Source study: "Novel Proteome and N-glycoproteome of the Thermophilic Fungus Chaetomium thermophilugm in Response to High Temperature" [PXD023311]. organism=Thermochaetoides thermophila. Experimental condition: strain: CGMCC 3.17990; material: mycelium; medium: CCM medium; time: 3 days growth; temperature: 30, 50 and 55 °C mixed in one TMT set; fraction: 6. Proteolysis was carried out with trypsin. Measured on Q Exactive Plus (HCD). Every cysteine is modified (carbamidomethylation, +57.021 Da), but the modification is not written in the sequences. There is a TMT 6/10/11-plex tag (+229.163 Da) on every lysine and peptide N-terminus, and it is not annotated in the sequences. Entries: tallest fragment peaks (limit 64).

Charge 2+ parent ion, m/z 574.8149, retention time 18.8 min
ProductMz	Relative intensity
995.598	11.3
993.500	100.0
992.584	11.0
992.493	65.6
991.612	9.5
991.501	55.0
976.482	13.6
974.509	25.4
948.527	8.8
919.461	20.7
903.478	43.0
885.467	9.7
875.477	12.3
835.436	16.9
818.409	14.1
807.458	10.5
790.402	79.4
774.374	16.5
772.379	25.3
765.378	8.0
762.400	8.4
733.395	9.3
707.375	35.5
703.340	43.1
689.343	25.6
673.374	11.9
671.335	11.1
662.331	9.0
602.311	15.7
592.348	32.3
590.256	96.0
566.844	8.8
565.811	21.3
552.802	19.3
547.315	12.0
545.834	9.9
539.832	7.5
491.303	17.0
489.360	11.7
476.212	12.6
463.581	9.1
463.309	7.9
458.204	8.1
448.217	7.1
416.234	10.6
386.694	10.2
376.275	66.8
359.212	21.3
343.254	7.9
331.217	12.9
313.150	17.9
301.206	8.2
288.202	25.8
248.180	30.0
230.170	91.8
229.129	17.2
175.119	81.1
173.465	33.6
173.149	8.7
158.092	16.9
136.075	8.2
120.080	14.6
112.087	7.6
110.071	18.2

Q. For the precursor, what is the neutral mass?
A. Using (m/z − 1.00728) × 2, the mass is 1147.615 Da.

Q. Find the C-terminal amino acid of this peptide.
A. R = arginine.

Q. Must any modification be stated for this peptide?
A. Negative.

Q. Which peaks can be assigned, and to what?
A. {"R-17 immonium": 112.087, "y1-17": 158.092, "y1": 175.119, "y2-17": 229.129, "tag ion": 230.170, "a1": 331.217, "b1": 359.212, "b2": 416.234, "y5": 547.315, "p-18^2+": 565.811, "b3": 602.311, "b4-18": 671.335, "b4": 689.343, "y6": 733.395, "a5": 762.400, "b5-18": 772.379, "b5": 790.402, "a6": 875.477, "b6-18": 885.467, "b6": 903.478, "b7": 974.509}

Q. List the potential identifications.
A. EGWSTLAR
Reliability: 99%

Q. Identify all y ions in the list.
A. y1, y5 and y6.